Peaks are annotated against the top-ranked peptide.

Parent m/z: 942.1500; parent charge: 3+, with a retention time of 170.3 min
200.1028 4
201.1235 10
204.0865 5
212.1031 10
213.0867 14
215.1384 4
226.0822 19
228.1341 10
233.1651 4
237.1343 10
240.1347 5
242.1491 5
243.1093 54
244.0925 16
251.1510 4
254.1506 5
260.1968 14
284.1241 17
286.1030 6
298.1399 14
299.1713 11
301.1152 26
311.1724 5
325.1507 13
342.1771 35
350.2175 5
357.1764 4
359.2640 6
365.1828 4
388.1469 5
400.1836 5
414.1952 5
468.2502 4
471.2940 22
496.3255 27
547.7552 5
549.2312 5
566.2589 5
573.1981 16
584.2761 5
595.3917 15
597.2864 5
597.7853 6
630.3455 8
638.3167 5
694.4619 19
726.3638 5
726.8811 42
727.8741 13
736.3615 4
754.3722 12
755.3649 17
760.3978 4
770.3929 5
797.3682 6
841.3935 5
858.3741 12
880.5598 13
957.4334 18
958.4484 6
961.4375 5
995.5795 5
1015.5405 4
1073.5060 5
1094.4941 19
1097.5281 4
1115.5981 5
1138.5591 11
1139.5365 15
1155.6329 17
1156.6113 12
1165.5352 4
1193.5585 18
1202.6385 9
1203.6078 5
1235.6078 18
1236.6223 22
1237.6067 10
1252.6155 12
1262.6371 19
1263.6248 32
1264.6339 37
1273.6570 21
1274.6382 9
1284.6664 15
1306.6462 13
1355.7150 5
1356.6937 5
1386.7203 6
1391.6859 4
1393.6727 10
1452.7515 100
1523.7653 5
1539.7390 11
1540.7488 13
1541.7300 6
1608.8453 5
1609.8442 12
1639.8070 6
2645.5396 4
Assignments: 1452.7515 y13 | 726.8811 y13++ | 496.3255 y4 | 301.1152 b3 | 694.4619 y6 | 1155.6329 y10 | 755.3649 b8-NH3 | 573.1981 internal-PAEC(+57.02)D | 1284.6664 y11 | 595.3917 y5 | 260.1968 y2 | 298.1399 internal-PAE | 880.5598 y8 | 1609.8442 y15 M+1 | 754.3722 b8-H2O | 359.2640 y3 | 995.5795 y9 | 1355.7150 y12 | 584.2761 b6-H2O | 254.1506 internal-GVP | 1608.8453 y15 | 388.1469 b4 | 400.1836 internal-NEGV | 350.2175 internal-HVL | 357.1764 internal-LNE
Peptide call: GQDSTLGLSLNEGVPAEC(+57.02)DSVVVHVLK with an M+1 precursor
Match probability: 0.85
Modifications: carbamidomethylation on C18; Elemental formula: C120H199N33O43S; Monoisotopic mass: 2822.4120 Da; Matched intensity: 34%; Protein's organism: Homo sapiens; Precursor neutral mass: 2823.428 Da (M+1 peak); Order not shown by the fragments: G1-D3, T5-E12, G13-V14, S20-V21, L26-K27

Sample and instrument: The analysed material came from Homo sapiens. Sample details: material: colon mucosa biopsy (sigmoid); clinical group: ulcerative colitis (non-inflamed tissue); method: nanoLC C18, Q Exactive Plus, positive DDA, label-free. Proteolytic enzyme: trypsin. Tandem mass spectra were obtained by HCD.